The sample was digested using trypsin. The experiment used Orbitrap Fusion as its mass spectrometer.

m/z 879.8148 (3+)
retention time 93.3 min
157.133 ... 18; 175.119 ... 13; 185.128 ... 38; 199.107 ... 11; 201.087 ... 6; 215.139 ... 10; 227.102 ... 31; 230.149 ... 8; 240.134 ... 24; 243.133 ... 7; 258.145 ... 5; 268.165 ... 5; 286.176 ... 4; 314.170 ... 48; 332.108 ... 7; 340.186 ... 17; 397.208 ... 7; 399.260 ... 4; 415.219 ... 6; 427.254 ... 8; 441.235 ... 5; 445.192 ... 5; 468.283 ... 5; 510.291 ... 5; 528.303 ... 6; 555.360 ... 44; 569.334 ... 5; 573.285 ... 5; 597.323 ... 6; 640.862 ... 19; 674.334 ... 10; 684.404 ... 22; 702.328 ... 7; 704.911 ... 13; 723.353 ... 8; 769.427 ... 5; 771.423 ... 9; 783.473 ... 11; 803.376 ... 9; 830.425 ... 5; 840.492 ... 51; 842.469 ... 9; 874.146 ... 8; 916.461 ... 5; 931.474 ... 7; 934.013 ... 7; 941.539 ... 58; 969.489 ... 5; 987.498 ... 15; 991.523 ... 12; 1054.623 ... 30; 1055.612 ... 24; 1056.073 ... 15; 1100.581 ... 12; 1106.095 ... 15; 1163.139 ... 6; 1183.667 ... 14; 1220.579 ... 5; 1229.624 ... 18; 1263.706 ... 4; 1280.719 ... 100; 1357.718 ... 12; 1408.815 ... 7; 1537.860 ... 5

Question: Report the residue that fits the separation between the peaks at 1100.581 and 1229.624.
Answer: gap=129.043; residue=glutamate (E); residue mass=129.043

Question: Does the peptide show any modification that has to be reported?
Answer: No, nothing to report.

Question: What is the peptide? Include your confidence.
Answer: LAELTKDSEIEKPELTGVEPAVLR (confidence 0.99)

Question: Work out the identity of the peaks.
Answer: 1280.719 y12, 941.539 y9, 840.492 y8, 314.170 b3, 555.360 y5, 185.128 b2, 227.102 internal PE, 1054.623 y10, 240.134 internal EK-H2O, 684.404 y6, 640.862 y12²⁺, 1229.624 b11, 157.133 a2, 340.186 internal PEL, 1106.095 y20²⁺, 987.498 b9, 1183.667 y11, 175.119 y1, 704.911 y13²⁺, 1100.581 b10, 1357.718 b12, 991.523 y18²⁺, 783.473 y7, 199.107 internal PE-CO, 215.139 internal LT, 771.423 b7, 230.149 internal TK, 874.146 parent-NH3³⁺, 427.254 b4, 397.208 internal VEPA, 1408.815 y13, 243.133 internal EL, 332.108 internal DSE, 934.013 y17²⁺, 528.303 b5, 415.219 internal AELT, 201.087 internal AE, 597.323 internal PELTGV, 258.145 internal EK, 1537.860 y14, 969.489 b9-H2O, 441.235 internal PELT, 268.165 internal PAV, 510.291 b5-H2O, 445.192 internal DSEI, 468.283 internal IEKP, 769.427 y14²⁺, 399.260 a4, 286.176 a3

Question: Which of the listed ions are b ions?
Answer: b2, b3, b4, b5, b7, b9, b10, b11 and b12.